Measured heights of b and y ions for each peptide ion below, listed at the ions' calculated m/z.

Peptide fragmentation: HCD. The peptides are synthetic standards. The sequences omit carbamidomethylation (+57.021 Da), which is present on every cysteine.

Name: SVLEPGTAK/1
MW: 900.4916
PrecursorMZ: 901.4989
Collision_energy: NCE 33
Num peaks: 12
147.113 2 y1
187.108 11 b2
218.150 5 y2
300.192 11 b3
319.198 5 y3
376.219 4 y4
429.234 4 b4
473.272 100 y5
602.314 6 y6
684.356 1 b7
715.398 6 y7
755.393 2 b8

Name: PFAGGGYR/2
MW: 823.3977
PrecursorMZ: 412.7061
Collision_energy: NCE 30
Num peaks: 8
175.119 8 y1
245.128 19 b2
316.166 3 b3
395.204 2 y3
452.225 4 y4
509.247 29 y5
580.284 100 y6
727.352 69 y7

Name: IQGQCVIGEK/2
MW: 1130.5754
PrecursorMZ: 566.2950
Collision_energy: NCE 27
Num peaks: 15
147.113 5 y1
242.150 50 b2
276.155 2 y2
299.171 4 b3
333.177 22 y3
427.230 2 b4
446.261 12 y4
509.753 26 y9^2
545.329 4 y5
686.329 2 b6
705.360 10 y6
799.413 1 b7
833.419 4 y7
890.440 100 y8
1018.499 7 y9

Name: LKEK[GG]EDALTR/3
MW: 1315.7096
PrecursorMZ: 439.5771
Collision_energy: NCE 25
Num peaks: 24
175.119 9 y1
195.129 5 y3^2
230.648 4 y4^2
242.186 20 b2
276.167 60 y2
288.161 5 y5^2
307.187 17 b4^2
352.682 2 y6^2
371.229 8 b3
371.708 21 b5^2
389.251 100 y3
429.222 27 b6^2
460.288 75 y4
464.740 20 b7^2
473.751 11 y7^2
521.282 5 b8^2
538.273 16 y8^2
575.315 79 y5
602.320 100 y9^2
613.367 10 b4
704.357 28 y6
742.409 7 b5
857.436 6 b6
928.473 8 b7

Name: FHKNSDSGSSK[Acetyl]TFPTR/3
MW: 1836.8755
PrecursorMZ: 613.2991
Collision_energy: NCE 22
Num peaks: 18
285.135 9 b2
365.169 3 b6^2
373.219 21 y3
396.224 4 y6^2
439.740 10 y7^2
480.712 11 b9^2
483.256 3 y8^2
520.288 23 y4
524.228 6 b10^2
609.281 36 b11^2
612.796 100 y11^2
621.336 39 y5
659.805 24 b12^2
733.339 19 b13^2
777.381 17 y14^2
791.441 12 y6
878.473 8 y7
960.417 4 b9

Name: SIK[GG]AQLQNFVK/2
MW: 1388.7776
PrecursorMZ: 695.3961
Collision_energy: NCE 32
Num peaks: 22
147.113 14 y1
201.123 8 b2
246.181 11 y2
393.250 8 y3
443.261 36 b3
499.275 1 b8^2
507.293 17 y4
514.298 7 b4
572.809 1 b9^2
595.338 50 y9^2
635.351 21 y5
642.357 3 b5
651.880 4 y10^2
748.435 31 y6
755.441 3 b6
876.494 41 y7
883.500 3 b7
947.531 100 y8
997.543 2 b8
1144.611 2 b9
1189.669 30 y9
1243.679 1 b10

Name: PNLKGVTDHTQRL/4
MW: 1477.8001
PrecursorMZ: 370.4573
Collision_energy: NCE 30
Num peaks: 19
132.102 42 y1
212.103 98 b2
288.203 16 y2
325.187 28 b3
327.688 46 y5^2
385.201 19 y6^2
385.547 8 y10^3
413.227 8 b8^2
416.262 52 y3
435.725 59 y7^2
449.909 11 b12^3
461.256 21 y12^3
485.259 12 y8^2
513.770 68 y9^2
517.309 100 y4
577.817 47 y10^2
654.368 31 y5
769.395 21 y6
870.443 23 y7